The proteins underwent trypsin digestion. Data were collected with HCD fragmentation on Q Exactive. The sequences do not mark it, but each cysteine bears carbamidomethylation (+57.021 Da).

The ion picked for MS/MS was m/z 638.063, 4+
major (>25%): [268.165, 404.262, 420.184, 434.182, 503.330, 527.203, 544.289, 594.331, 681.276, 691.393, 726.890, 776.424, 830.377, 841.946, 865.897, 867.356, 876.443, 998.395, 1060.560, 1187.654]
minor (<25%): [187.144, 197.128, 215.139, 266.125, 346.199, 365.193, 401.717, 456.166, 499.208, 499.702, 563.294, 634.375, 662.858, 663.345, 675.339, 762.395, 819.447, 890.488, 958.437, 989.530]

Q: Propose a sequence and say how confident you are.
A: CGTHAPGWMVGAHPTVAQGMVTRK
P(correct): 0.99
Other candidates: none

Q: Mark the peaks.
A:
  266.13 GAH internal
  346.20 y6²⁺
  365.19 VGAH internal
  401.72 y7-NH3²⁺
  404.26 y3
  434.18 b8²⁺
  456.17 b4
  499.21 a5
  499.70 b9²⁺
  503.33 y4
  527.20 b5
  594.33 y11²⁺
  634.38 y5
  662.86 y12²⁺
  681.28 b7
  691.39 y6
  726.89 y14²⁺
  776.42 y15²⁺
  819.45 y7
  830.38 b16²⁺
  841.95 y16²⁺
  865.90 b17²⁺
  867.36 b8
  890.49 y8
  958.44 b19²⁺
  998.40 b9
  1187.65 y11
Likely co-fragmented peptide: ITAINVNDSVTK (2+), giving b2 215.14, y7 762.40, y8 876.44, y9 989.53, y10 1060.56